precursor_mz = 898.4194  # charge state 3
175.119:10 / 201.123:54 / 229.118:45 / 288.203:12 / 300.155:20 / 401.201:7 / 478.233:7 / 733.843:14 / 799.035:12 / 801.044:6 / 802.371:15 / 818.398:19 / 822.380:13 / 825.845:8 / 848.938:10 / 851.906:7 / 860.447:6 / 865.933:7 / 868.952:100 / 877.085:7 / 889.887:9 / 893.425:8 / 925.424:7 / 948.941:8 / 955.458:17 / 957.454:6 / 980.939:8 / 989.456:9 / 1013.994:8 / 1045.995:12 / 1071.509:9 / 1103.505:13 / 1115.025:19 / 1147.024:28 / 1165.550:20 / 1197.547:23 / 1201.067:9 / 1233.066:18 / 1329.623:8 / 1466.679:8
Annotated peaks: 175.119: y_1, 288.203: y_2, 818.398: y_7, 955.458: y_8, 478.233: y_8^2+, 1329.623: y_11, 1466.679: y_12, 733.843: y_12^2+, 802.371: y_13^2+, 851.906: y_14^2+, 925.424: y_15^2+, 989.456: y_16^2+, 1045.995: y_17^2+, 1103.505: y_18^2+, 1147.024: y_19^2+, 1197.547: y_20^2+, 1233.066: y_21^2+, 822.380: y_21^3+, 229.118: b_2, 300.155: b_3, 401.201: b_4, 893.425: y_15-CH4SO^2+, 957.454: y_16-CH4SO^2+, 980.939: y_16-NH3^2+, 1013.994: y_17-CH4SO^2+, 1071.509: y_18-CH4SO^2+, 1115.025: y_19-CH4SO^2+, 1165.550: y_20-CH4SO^2+, 1201.067: y_21-CH4SO^2+, 201.123: a_2, 877.085: parent-CH4SO^3+
Candidates:
#1 DLATSDIQM(+15.99)VHHC(+57.02)TIHGNTEELR (confidence 0.99)
Modifications: oxidation on M9 and carbamidomethylation on C13
Molecular formula: C110H177N35O40S2
Explained intensity: 73%
Backbone bonds with an ion: 15 of 22
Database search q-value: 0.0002
Protein match: Alpha-sarcoglycan (SGCA, Q16586)
Location: 323-345
Organism: Homo sapiens
Measured neutral mass: 2692.236 Da

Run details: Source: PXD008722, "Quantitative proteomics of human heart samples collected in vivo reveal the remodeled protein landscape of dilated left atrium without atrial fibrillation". Species of origin: Homo sapiens. Recorded for this sample: material: right atrium biopsy; clinical group: mitral valve regurgitation; fraction: 6. Protease for the digest: trypsin. Instrument used: Q Exactive. Fragmentation used: HCD.